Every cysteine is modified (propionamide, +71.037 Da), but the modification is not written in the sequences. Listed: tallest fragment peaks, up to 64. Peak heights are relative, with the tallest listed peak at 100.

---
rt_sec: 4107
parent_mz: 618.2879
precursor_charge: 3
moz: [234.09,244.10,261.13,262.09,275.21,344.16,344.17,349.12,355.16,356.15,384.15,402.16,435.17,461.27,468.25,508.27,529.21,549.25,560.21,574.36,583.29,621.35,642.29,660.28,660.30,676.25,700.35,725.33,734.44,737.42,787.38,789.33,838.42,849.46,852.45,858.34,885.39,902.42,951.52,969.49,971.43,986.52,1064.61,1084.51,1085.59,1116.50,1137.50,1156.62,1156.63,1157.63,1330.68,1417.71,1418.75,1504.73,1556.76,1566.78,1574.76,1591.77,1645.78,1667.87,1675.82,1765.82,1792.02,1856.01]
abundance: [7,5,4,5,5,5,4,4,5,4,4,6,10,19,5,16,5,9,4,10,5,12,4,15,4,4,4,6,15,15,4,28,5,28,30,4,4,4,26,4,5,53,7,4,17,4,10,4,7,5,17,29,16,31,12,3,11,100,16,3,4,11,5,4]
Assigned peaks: 1591.77 = y13, 986.52 = y7, 1504.73 = y12, 1417.71 = y11, 849.46 = y6, 1330.68 = y10, 1085.59 = y8, 508.27 = y3, 734.44 = y5, 621.35 = y4, 1765.82 = y14, 234.09 = a2, 262.09 = b2, 1157.63 = y9 13C, 969.49 = y7-17, 700.35 = y11-18^2, 344.17 = y2-17, 349.12 = b3, 787.38 = y13-18^2, 1156.62 = y9
Candidates, best first:
- SCSSSCAVHDLIFWR - 99%
Mods: only the fixed ones; Mass error: +1.2 ppm; Backbone bonds with an ion: 12 of 14; Observed mass: 1851.842 Da; Residues whose order the peaks leave open: F13-R15
Looks chimeric with: LM(+15.99)CPQEIVDYIADKK, charge 3, m/z 618.31; its peaks: 261.13 = b2, 275.21 = y2, 435.17 = b3, 461.27 = y4, 574.36 = y5, 660.28 = b5, 737.42 = y6, 789.33 = b6, 852.45 = y7, 902.42 = b7, 951.52 = y8, 1116.50 = b9, 1418.75 = y12

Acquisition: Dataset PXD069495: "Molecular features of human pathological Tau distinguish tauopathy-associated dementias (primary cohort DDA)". The sample was obtained from Homo sapiens. Sample details: material: cerebral cortex; clinical group: chronic traumatic encephalopathy; extract: sarkosyl-insoluble fraction. Enzyme used for proteolysis: trypsin. Acquisition was done on timsTOF Pro.